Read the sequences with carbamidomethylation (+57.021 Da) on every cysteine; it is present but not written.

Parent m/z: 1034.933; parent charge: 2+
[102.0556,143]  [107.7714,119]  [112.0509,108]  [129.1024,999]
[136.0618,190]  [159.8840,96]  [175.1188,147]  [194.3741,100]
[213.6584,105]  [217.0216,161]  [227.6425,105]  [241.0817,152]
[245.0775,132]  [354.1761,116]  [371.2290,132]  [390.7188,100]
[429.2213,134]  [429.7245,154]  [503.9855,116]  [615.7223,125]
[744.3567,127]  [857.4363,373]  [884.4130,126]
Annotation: no assignments
Putative peptide: no peptide assigned

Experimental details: This one is from Homo sapiens. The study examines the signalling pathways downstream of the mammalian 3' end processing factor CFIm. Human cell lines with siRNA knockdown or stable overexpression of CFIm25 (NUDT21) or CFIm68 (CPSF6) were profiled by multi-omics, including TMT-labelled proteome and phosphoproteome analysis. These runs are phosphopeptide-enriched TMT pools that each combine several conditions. Experimental condition: material: cultured cells (cell line). The instrument was Q Exactive HF.